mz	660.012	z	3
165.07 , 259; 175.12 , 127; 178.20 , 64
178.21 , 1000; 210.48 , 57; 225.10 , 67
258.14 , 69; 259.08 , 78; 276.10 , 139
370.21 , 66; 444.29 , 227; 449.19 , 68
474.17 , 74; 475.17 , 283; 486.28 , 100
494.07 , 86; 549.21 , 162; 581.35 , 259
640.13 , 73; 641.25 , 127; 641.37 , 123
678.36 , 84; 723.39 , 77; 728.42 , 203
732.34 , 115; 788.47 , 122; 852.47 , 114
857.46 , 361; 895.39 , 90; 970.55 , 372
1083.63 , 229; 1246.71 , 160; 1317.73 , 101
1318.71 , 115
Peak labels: 175.12 [y1], 258.14 [internal-SGL], 259.08 [b2-NH3], 276.10 [b2], 444.29 [y4], 581.35 [y5], 723.39 [y12++], 728.42 [y6], 732.34 [b7], 857.46 [y7], 895.39 [b8], 970.55 [y8], 1083.63 [y9], 1246.71 [y10], 1317.73 [y11]
Proposed peptides:
- M(ox)QSGLQAYLLEFHGLVR - 99%
Modifications: oxidation on M1
Elemental formula: C89H140N24O25S
Backbone bonds with an ion: 11 of 16
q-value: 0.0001
Neutral mass: 1977.014 Da

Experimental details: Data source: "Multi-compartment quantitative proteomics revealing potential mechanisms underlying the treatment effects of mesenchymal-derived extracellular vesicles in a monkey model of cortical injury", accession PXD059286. Derived from Macaca mulatta. Sample conditions: material: depleted plasma; health: cortical injury of primary motor cortex; time: 14 days after injury (before second infusion). The digestion used trypsin. How were the spectra acquired? On Orbitrap Fusion Lumos, using HCD.